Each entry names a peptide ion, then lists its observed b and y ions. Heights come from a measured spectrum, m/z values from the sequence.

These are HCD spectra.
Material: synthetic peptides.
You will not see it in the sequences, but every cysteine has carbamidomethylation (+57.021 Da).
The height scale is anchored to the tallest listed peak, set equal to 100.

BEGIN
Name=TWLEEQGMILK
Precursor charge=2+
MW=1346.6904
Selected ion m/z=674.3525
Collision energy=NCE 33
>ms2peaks
147.113	50.93 y1
260.197	58.69 y2
288.134	95.46 b2
373.281	10.30 y3
401.218	6.67 b3
504.321	4.00 y4
530.261	1.45 b4
561.343	17.09 y5
659.304	9.80 b5
689.401	14.92 y6
818.444	26.37 y7
947.487	58.40 y8
1060.571	100.00 y9
END

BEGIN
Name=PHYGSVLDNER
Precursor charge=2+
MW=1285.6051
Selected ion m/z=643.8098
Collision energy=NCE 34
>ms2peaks
175.119	13.06 y1
235.119	88.09 b2
398.182	7.75 b3
418.204	19.18 y3
445.222	1.13 y8++
533.231	4.06 y4
595.283	31.62 y10++
646.315	7.17 y5
745.384	4.60 y6
832.416	7.25 y7
889.437	56.93 y8
1052.501	100.00 y9
1189.560	4.91 y10
END

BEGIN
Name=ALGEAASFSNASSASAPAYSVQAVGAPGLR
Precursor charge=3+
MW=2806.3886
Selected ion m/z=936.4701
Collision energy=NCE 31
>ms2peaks
175.119	16.49 y1
185.128	12.15 b2
242.150	6.56 b3
335.206	1.43 y7++
345.224	2.64 y3
371.193	16.19 b4
434.754	1.60 y9++
442.230	11.29 b5
442.277	93.46 y4
513.267	8.80 b6
513.314	31.62 y5
570.336	100.00 y6
600.299	10.96 b7
609.336	1.54 y12++
669.404	51.42 y7
693.380	8.98 y14++
728.899	1.86 y15++
740.441	64.50 y8
747.367	7.18 b8
834.399	2.15 b9
868.500	63.67 y9
948.442	3.16 b10
967.568	20.29 y10
1019.479	10.90 b11
1054.600	26.90 y11
1104.556	0.94 y23++
1106.511	2.86 b12
1148.072	0.29 y24++
1183.590	0.19 y25++
1193.543	3.44 b13
1217.664	14.55 y12
1264.580	3.80 b14
1288.701	2.84 y13
1351.612	3.73 b15
1385.754	71.34 y14
1422.650	7.01 b16
1456.791	1.44 y15
1543.823	0.35 y16
1590.740	2.46 b18
1753.803	0.43 b19
1788.924	0.76 y19
END

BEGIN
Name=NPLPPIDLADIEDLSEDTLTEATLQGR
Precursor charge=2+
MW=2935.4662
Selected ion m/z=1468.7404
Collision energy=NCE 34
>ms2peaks
175.119	36.18 y1
212.103	61.67 b2
232.140	18.64 y2
325.187	80.13 b3
360.199	20.51 y3
473.283	26.25 y4
574.331	21.07 y5
645.368	66.06 y6
774.410	28.86 y7
875.458	25.95 y8
988.542	30.96 y9
1089.590	100.00 y10
1204.617	30.91 y11
1306.651	54.44 y24++
1420.691	49.32 y13
1533.776	44.78 y14
1777.845	30.25 y16
END

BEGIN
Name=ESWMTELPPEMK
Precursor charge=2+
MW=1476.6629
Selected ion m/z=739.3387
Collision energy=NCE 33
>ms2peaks
147.113	17.87 y1
217.082	4.47 b2
278.153	7.20 y2
403.161	6.41 b3
504.249	15.54 y4
601.301	100.00 y5
714.385	12.42 y6
843.428	9.12 y7
944.476	25.32 y8
1075.516	7.84 y9
END

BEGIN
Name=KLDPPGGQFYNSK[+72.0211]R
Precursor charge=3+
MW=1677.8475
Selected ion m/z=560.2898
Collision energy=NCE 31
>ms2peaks
175.119	81.00 y1
231.637	3.23 y3++
242.186	14.16 b2
276.163	12.36 b5++
288.659	2.57 y4++
304.674	10.20 b6++
333.184	10.58 b7++
370.190	13.60 y5++
375.235	12.80 y2
397.214	4.29 b8++
443.725	8.62 y6++
454.266	19.55 b4
462.267	30.77 y3
470.748	11.81 b9++
552.280	28.12 b10++
576.310	100.00 y4
652.817	11.42 b12++
661.828	7.43 y11++
665.362	6.66 b7
739.373	96.43 y5
793.420	43.98 b8
886.442	46.17 y6
940.489	27.32 b9
1103.552	0.60 b10
END

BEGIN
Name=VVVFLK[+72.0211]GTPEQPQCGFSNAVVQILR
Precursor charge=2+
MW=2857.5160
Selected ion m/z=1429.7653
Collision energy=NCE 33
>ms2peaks
175.119	68.60 y1
199.144	67.63 b2
288.203	25.90 y2
298.213	100.00 b3
401.287	22.81 y3
445.281	58.15 b4
529.346	95.07 y4
628.414	85.35 y5
727.482	32.81 y6
758.481	28.81 b6
798.520	26.12 y7
912.562	27.39 y8
999.595	28.12 y9
1203.684	56.01 y11
END

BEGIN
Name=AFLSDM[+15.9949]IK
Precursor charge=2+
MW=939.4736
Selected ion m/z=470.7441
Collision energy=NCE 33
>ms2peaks
147.113	21.35 y1
219.113	66.75 b2
260.197	15.81 y2
332.197	1.95 b3
407.232	15.61 y3
522.259	17.65 y4
609.291	100.00 y5
722.375	93.31 y6
869.444	3.86 y7
END

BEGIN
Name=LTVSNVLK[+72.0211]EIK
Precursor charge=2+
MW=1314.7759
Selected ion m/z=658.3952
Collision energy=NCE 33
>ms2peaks
147.113	14.12 y1
215.139	40.67 b2
260.197	12.44 y2
314.207	9.31 b3
351.723	0.42 y5++
389.239	14.07 y3
401.239	1.51 b4
458.279	0.49 y7++
515.282	1.93 b5
551.329	1.83 y9++
589.356	37.06 y4
614.351	12.95 b6
702.440	52.00 y5
801.508	20.85 y6
915.551	29.54 y7
927.551	0.72 b8
1002.583	100.00 y8
1056.594	0.84 b9
1101.651	50.24 y9
1202.699	16.82 y10
END